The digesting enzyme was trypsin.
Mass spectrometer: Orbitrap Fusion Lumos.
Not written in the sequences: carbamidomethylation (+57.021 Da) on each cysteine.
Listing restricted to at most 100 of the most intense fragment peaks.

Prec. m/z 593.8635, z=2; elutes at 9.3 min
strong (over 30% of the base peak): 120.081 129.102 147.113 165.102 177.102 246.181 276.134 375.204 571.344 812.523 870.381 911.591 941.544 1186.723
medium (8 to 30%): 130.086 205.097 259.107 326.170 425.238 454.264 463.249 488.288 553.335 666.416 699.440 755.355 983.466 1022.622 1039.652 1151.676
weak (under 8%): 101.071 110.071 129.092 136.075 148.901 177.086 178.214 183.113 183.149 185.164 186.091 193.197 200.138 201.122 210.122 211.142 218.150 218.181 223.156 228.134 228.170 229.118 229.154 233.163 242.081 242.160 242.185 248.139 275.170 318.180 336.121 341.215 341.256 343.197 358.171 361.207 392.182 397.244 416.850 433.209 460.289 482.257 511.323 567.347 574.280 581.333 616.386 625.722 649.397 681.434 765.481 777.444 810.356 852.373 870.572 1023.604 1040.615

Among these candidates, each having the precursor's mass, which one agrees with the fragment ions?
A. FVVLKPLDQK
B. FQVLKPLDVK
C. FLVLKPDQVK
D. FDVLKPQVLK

(B)
The number of matched b and y ions is 4 for A, 14 for B, 5 for C and 3 for D.

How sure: very high
Assignments: [(101.071, "Q immonium"), (120.081, "F immonium"), (129.102, "y1-18"), (130.086, "y1-17"), (147.113, "y1"), (183.149, "int PL-28"), (200.138, "int QV-28"), (201.122, "int LD-28"), (211.142, "int PL"), (228.134, "int QV"), (228.170, "y2-18"), (229.118, "int LD"), (229.154, "y2-17"), (242.185, "int LK"), (246.181, "y2"), (248.139, "a2"), (259.107, "b2-17"), (276.134, "b2"), (326.170, "int PLD"), (341.215, "y6-18^2+"), (341.256, "int VLK"), (343.197, "y3-18"), (361.207, "y3"), (375.204, "b3"), (425.238, "int PLDV"), (454.264, "int KPLD"), (460.289, "a4"), (488.288, "b4"), (511.323, "y9-18^2+"), (553.335, "y5-18"), (571.344, "y5"), (616.386, "b5"), (681.434, "y6-18"), (699.440, "y6"), (812.523, "y7"), (911.591, "y8"), (941.544, "b8"), (1039.652, "y9"), (1040.615, "b9"), (1186.723, "parent")]